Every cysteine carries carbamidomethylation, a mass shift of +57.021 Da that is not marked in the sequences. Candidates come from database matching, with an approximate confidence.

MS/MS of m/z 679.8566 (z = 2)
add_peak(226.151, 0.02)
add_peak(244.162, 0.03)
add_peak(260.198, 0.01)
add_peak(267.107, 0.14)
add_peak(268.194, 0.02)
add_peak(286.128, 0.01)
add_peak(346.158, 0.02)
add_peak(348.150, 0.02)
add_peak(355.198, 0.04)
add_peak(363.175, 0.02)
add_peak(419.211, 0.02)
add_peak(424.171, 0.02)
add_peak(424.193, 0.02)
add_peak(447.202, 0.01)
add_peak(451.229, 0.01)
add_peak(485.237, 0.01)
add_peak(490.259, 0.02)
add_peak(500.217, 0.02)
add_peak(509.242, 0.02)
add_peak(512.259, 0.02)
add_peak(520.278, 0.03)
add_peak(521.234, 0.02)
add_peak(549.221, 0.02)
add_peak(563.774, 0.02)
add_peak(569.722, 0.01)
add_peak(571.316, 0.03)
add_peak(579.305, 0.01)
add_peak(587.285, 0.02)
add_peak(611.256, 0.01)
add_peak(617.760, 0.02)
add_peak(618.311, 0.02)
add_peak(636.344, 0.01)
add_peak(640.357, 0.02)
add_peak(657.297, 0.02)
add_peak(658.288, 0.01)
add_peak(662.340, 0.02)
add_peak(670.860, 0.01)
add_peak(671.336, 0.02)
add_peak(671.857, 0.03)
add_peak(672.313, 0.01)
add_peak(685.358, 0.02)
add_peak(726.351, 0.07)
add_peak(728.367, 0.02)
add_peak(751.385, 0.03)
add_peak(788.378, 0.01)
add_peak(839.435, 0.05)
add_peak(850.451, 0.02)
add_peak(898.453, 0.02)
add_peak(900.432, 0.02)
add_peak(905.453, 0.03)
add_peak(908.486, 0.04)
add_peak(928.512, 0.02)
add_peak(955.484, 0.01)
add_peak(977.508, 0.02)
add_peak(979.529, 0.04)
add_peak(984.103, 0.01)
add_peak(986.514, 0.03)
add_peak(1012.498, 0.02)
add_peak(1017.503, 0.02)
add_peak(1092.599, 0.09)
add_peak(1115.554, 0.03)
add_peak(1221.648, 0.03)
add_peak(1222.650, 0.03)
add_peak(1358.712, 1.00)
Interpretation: HEIAFQLFEPK, 99%
Modified residues: none | Chemical formula: C65H95N15O17 | Calculated monoisotopic mass: 1357.7030 Da | Matched intensity: 68% | Bond coverage: 8 of 10 | Precursor neutral mass: 1357.699 Da
Labelled peaks: y2 244.162, y4 520.278, y7 908.486, y8 979.529, y8++ 490.259, y9 1092.599, y10 1221.648, b2 267.107, b4 451.229, b6 726.351, b7 839.435, b8 986.514, b9 1115.554, y3-H2O 355.198, b8-NH3++ 485.237, precursor-H2O++ 670.860, precursor-NH3++ 671.336, precursor 1358.712, y10 isotope 1222.650

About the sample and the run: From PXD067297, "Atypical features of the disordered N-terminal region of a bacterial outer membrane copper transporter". In terms of species, the sample is from Caulobacter vibrioides NA1000. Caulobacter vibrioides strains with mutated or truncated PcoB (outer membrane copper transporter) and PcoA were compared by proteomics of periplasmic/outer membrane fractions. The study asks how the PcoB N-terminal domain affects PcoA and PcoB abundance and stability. The sample: strain: NA1000; medium: PYE. Proteins were subjected to digestion with trypsin. Data were collected on timsTOF Pro.